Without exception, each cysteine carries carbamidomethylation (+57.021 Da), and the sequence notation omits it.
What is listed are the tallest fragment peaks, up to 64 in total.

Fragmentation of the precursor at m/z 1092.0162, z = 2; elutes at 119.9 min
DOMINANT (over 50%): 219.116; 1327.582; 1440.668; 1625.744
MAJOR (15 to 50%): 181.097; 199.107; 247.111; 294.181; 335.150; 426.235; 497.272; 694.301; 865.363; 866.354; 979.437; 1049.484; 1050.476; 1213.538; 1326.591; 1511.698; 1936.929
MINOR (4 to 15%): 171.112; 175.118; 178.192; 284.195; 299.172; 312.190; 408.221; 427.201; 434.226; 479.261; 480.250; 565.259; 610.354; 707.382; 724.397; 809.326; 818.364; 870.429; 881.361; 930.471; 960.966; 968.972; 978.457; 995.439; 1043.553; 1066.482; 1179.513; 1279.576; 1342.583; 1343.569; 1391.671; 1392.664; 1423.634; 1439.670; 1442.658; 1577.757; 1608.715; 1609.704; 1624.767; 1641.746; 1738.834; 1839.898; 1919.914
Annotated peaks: 171.11: internal LG, 175.12: y1, 181.10: internal PT-H2O, 199.11: internal PT, 219.12: a2, 247.11: b2, 294.18: internal PTI-H2O, 299.17: internal INA, 312.19: internal PTI, 335.15: y2, 426.24: internal PTIN, 427.20: b4-H2O, 434.23: y3, 497.27: internal PTINA, 565.26: y4, 610.35: internal PTINAI, 694.30: y5, 809.33: y6, 866.35: y7, 968.97: y17++, 979.44: y8, 1050.48: y9, 1213.54: y10, 1327.58: y11, 1423.63: y12-NH3, 1440.67: y12, 1511.70: y13, 1608.72: y14-NH3, 1625.74: y14, 1738.83: y15, 1839.90: y16, 1919.91: y17-NH3, 1936.93: y17
What it could be: {"M(ox)VPTINAINYALGN(deam)EMVCR": "99%"}
Elemental formula: C92H151N25O30S3 | Error: -1.9 ppm | Cleavages seen: 17 of 18 | Neutral mass: 2182.018 Da | Order taken from the database: M1-V2

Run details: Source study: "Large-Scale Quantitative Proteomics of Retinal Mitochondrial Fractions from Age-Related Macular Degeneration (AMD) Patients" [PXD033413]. Species sampled: Homo sapiens. Experimental condition: material: retinal pigment epithelium, organelle-enriched fraction; clinical group: early AMD (Minnesota Grading System stage 2). Proteins were cut into peptides with trypsin. Measurements were performed with Orbitrap Fusion Lumos as the instrument.